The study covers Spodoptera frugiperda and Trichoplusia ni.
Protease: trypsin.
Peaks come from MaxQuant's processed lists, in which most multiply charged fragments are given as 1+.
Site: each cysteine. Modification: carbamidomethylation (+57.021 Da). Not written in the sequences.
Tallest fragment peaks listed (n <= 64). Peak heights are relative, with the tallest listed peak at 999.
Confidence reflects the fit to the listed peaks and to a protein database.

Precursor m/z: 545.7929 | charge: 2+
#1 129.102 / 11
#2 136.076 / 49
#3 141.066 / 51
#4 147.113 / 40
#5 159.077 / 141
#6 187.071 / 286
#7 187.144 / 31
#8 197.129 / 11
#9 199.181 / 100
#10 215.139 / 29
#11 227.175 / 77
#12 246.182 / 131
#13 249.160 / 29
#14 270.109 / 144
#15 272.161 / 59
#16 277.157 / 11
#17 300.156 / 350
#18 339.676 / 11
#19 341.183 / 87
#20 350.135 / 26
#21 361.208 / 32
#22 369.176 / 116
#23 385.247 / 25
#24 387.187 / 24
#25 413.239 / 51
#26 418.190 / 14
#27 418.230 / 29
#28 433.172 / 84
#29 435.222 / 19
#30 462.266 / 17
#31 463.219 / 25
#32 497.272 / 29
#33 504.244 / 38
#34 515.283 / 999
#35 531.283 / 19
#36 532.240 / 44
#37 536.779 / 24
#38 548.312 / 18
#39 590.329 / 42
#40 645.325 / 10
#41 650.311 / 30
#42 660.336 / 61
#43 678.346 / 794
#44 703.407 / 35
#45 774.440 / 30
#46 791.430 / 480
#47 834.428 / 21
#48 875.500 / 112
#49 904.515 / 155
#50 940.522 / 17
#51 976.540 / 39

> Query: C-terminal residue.
K = lysine.

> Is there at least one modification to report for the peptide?
No modifications to list.

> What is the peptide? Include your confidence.
GEILYPGDVK
Confidence in the match: 0.99

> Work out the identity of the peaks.
y1 at 147.11, y2 at 246.18, y3 at 361.21, y4 at 418.23, y5 at 515.28, y6 at 678.35, y6++ at 339.68, y7 at 791.43, y8 at 904.52, b2 at 187.07, b3 at 300.16, b4 at 413.24, y1-H2O at 129.10, y5-H2O at 497.27, y6-H2O at 660.34, a2 at 159.08, a3 at 272.16, a4 at 385.25, int IL-CO at 199.18, int IL at 227.18, int LY-CO at 249.16, int PGD at 270.11, int LY at 277.16, int PGDV at 369.18, int YPGD at 433.17, imm Y at 136.08